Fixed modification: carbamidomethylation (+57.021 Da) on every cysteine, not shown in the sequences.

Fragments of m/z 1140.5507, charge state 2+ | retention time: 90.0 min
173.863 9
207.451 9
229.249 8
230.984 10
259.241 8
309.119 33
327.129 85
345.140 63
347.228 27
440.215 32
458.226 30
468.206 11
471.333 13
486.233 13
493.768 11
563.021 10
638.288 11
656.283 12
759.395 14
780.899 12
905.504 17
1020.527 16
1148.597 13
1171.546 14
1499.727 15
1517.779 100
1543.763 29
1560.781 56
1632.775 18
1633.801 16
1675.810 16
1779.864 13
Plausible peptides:
  ESQLFDPSDLQDTSNR[Deamidated]VTVK (medium, 75%)
  ESQLFDPSDLQDTSN[Deamidated]RVTVK (very low, 15%)
  something else (very low, 10%)
The fragments leave the site open.
Organism: Homo sapiens
Neutral mass: 2279.087 Da
Annotation, assuming the first: 327.129 -> b3-18, 345.140 -> b3, 1560.781 -> y14, 440.215 -> b4-18, 458.226 -> b4, 1543.763 -> y14-17, 347.228 -> y3, 905.504 -> y8, 1675.810 -> y15, 1020.527 -> y9, 1148.597 -> y10, 780.899 -> y14(2+)

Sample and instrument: Source species: Homo sapiens. The sample: material: retinal pigment epithelium, organelle-enriched fraction; clinical group: no AMD (Minnesota Grading System stage 1). Peptides were produced with trypsin as the protease. Data were collected on Orbitrap Fusion Lumos.